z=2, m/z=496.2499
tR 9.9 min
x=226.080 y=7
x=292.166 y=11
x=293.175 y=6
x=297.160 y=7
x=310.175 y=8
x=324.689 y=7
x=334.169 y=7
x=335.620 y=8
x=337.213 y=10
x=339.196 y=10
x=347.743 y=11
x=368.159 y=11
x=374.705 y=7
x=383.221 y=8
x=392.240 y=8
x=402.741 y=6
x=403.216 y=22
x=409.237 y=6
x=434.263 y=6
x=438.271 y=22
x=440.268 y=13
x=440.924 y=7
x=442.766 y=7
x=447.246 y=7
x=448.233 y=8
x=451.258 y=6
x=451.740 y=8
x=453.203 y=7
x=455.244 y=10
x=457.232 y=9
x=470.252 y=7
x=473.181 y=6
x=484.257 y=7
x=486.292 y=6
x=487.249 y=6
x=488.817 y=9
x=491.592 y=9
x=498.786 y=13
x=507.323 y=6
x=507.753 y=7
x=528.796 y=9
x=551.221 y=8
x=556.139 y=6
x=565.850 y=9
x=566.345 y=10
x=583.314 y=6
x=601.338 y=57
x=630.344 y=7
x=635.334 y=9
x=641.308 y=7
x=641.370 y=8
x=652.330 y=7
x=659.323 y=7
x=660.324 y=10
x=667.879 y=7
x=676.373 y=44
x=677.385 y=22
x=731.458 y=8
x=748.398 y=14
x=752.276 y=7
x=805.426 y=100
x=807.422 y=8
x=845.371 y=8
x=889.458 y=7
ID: GEGFYKYK, probability 0.99
Calculated mass: 990.4811 Da | Precursor error: +4.2 ppm | Explained intensity: 37% | Backbone bonds with an ion: 6 of 7 | Protein: Hydroxyacyl-coenzyme A dehydrogenase, mitochondrial (Hadh, Q61425) | Protein positions: 307-314 | Organism: Mus musculus | Measured neutral mass: 990.485 Da | Residues the ladder does not order: G1-E2
Assignments: 310.175: y2; 438.271: y3; 601.338: y4; 748.398: y5; 374.705: y5++; 805.426: y6; 403.216: y6++; 845.371: b7; 292.166: y2-H2O; 226.080: b3-H2O; 487.249: precursor-H2O++; 368.159: internal GFY

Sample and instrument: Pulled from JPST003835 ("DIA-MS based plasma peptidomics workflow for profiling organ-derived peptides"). Origin (species): Mus musculus. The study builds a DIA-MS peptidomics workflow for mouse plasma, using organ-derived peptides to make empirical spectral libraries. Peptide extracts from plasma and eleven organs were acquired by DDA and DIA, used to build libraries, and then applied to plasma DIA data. Sample details: material: liver; extract: endogenous peptide extract. Protease digestion: not performed. Mass spectrometer used: timsTOF HT.